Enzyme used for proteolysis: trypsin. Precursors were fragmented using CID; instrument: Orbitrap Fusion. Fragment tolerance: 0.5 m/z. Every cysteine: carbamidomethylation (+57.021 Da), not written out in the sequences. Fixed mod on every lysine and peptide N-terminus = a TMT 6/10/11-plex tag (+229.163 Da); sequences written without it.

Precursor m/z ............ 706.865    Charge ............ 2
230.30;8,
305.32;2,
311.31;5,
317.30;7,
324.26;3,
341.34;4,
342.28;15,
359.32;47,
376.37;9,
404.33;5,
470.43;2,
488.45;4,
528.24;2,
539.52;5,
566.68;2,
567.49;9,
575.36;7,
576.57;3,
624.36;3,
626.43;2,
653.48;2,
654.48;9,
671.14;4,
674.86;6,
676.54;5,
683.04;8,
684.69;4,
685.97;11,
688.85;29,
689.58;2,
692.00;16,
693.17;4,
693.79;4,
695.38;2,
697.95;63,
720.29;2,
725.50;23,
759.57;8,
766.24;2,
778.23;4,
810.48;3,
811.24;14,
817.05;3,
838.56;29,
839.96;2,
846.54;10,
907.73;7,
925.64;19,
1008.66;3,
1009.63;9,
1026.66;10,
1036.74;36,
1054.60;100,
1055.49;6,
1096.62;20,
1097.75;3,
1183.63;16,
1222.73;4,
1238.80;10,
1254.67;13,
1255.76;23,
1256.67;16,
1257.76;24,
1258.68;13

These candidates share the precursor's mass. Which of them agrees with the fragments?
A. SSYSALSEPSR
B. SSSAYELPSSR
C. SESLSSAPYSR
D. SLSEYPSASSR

A
The counts of b and y ions that match are 17 for A, 7 for B, 3 for C and 3 for D.

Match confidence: almost certain, 99%
Ions assigned: {"317.30": "b1", "341.34": "y3-H2O", "342.28": "y3-NH3", "359.32": "y3", "376.37": "a2", "404.33": "b2", "470.43": "y4-H2O", "488.45": "y4", "539.52": "a3", "567.49": "b3", "575.36": "y5", "626.43": "a4", "654.48": "b4", "697.95": "precursor-H2O++", "725.50": "b5", "759.57": "y7", "838.56": "b6", "846.54": "y8", "907.73": "b7-H2O", "925.64": "b7", "1009.63": "y9", "1026.66": "a8", "1036.74": "b8-H2O", "1054.60": "b8", "1055.49": "b8 isotope", "1096.62": "y10", "1097.75": "y10 isotope", "1238.80": "b10"}